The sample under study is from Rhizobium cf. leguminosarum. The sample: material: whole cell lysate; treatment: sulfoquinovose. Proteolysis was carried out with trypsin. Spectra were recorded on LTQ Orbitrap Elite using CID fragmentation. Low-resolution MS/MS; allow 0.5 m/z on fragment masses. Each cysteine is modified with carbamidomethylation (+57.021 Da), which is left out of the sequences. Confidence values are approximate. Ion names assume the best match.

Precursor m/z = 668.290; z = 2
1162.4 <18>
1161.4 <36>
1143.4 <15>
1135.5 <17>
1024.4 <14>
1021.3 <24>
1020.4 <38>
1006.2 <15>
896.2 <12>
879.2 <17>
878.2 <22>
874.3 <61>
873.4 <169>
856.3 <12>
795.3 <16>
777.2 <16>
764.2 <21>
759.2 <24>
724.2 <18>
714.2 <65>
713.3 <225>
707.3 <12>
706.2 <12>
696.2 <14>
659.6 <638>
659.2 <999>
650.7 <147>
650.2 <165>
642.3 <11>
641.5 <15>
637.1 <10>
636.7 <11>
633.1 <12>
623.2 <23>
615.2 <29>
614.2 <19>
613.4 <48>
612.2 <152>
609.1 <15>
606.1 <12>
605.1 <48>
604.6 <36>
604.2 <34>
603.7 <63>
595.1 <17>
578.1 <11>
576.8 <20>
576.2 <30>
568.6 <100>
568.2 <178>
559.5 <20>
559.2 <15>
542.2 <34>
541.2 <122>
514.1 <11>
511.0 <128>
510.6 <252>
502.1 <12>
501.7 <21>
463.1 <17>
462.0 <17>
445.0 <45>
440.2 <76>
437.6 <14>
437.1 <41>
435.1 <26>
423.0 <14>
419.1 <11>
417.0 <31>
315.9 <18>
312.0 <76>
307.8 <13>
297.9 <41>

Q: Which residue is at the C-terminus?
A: It is arginine (R).

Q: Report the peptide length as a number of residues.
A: 11 residues in total.

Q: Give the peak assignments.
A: y2 +HR at 312.0 | y3 +Q at 440.2 | y4 +T at 541.2 | y5 +A at 612.2 | y6 +T at 713.3 | y7 +C at 873.4 | y7++ at 437.1 | y8 +F at 1020.4 | y8++ at 510.6 | y9++ +D at 568.2 | y10++ +A at 603.7 | b5 at 623.2 | b10 at 1161.4 | y8-H2O++ at 501.7 | b4-H2O at 445.0 | b5-H2O at 605.1 | b8-H2O at 878.2 | a4 at 435.1 | prec-H2O++ at 659.2 | y4 iso1 at 542.2 | b5-H2O iso1 at 606.1 | y5 iso1 at 613.4 | y6 iso1 at 714.2 | y7 iso1 at 874.3 | y8 iso1 at 1021.3 | b10 iso1 at 1162.4

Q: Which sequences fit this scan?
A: EADFCTATQHR [very high, 99%]

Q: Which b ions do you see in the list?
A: b5 and b10.

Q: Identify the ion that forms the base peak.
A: m/z 659.2 corresponds to prec-H2O++, i.e. the whole peptide after loss of water.

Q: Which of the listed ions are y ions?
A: y2, y3, y4, y5, y6, y7, y8, y9 and y10.